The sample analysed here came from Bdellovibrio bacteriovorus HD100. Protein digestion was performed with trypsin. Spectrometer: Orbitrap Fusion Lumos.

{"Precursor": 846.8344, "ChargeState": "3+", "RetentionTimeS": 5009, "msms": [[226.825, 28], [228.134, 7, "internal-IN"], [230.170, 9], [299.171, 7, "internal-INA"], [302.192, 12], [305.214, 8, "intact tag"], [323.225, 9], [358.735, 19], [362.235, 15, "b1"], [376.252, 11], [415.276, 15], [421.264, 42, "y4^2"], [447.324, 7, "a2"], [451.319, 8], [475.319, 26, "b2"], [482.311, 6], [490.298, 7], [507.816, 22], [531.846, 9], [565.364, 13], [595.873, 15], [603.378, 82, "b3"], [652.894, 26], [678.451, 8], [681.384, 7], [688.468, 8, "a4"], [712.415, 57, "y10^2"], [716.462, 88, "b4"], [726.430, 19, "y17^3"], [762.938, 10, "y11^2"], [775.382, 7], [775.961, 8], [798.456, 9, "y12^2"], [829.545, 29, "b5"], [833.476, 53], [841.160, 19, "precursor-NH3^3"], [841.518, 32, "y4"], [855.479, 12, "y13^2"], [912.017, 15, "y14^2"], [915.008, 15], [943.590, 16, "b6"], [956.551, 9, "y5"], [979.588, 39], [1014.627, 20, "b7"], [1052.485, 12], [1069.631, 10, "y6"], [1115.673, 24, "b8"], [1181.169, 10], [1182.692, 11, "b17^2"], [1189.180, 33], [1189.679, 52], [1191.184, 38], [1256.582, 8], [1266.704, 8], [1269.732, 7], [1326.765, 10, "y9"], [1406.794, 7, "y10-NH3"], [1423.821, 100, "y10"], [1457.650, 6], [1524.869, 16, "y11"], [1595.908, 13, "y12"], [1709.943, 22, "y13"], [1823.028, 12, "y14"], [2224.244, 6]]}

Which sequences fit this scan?
1. [TMTpro]-GIQIINATPGSLLDAYK[TMTpro]R | 99%